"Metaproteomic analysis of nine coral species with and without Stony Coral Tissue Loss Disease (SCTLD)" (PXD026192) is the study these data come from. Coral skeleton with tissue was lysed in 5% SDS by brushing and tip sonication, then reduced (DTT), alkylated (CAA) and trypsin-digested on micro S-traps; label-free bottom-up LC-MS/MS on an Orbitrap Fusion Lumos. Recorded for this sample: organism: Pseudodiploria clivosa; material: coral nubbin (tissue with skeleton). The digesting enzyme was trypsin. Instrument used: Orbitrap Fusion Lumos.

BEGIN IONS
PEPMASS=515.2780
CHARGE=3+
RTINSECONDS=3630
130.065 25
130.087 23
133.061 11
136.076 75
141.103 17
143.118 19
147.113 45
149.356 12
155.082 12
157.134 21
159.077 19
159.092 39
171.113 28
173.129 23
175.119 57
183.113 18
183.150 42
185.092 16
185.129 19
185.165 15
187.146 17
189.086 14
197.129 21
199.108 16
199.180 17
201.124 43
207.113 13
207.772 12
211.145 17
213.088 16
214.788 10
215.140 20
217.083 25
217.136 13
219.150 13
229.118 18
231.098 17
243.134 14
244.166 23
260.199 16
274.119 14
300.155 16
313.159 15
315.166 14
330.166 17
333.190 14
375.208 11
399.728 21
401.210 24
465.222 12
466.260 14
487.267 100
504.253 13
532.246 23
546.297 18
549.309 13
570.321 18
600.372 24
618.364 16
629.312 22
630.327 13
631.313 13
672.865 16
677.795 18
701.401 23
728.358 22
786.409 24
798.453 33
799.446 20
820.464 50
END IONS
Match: TN(deam)LAMITPTIPGWK, 98%
Mods: deamidation on N2
Calculated mass: 1542.8116 Da
Backbone bonds with an ion: 9 of 13
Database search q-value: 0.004
Precursor neutral mass: 1542.812 Da
Peak assignments: 130.087 (y1-17), 147.113 (y1), 159.092 (imm W), 189.086 (a2), 217.083 (b2), 300.155 (int(N(deam)LA)), 330.166 (b3), 333.190 (y2), 399.728 (y7^2+), 401.210 (b4), 487.267 (y4), 504.253 (a5), 532.246 (b5), 701.401 (y6), 728.358 (b7-18), 798.453 (y7)